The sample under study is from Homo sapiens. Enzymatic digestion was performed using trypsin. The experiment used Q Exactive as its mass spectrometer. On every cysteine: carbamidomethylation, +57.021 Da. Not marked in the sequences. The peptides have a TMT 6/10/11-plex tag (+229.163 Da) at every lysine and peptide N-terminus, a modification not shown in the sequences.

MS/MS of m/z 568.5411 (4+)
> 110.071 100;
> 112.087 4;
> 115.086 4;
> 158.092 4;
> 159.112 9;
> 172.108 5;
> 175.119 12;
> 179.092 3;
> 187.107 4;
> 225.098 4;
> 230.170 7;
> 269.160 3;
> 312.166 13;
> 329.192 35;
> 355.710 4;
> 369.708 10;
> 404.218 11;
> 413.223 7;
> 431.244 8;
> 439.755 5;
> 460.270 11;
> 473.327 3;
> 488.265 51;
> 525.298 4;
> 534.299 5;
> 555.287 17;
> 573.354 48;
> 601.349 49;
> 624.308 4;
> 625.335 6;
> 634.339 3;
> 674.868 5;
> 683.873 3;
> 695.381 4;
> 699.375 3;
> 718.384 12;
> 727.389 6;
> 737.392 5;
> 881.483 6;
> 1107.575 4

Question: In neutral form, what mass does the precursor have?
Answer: The calculation (m/z − 1.00728) × 4 returns 2270.135 Da.

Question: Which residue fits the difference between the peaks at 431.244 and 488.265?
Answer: A difference of 57.021 is observed; it matches glycine (G), residue mass 57.021.

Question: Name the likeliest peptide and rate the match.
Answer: SGGGLHSVAEGVRLS(ph)PEPGR
Probability correct: 95%

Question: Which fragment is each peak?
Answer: 175.119 y1 +R, 329.192 y3 +PG, 555.287 y5 +PE, 431.244 b3 +SGG, 488.265 b4 +G, 601.349 b5 +L, 369.708 b6++ +H, 413.223 b7++ +S, 158.092 y1-NH3, 312.166 y3-NH3, 624.308 y6-H3PO4, 737.392 y7-H3PO4, 525.298 y10-H3PO4++, 625.335 y12-H3PO4++, 674.868 y13-H3PO4++, 718.384 y14-H3PO4++, 404.218 b7-H2O++, 460.270 a4, 573.354 a5, 159.112 int. SV-CO, 187.107 int. SV, 225.098 int. HS, 110.071 immonium H, 112.087 immonium R-NH3, 230.170 whole tag

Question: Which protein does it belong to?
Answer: Box C/D snoRNA protein 1 (ZNHIT6, Q9NWK9), residues 11 to 30.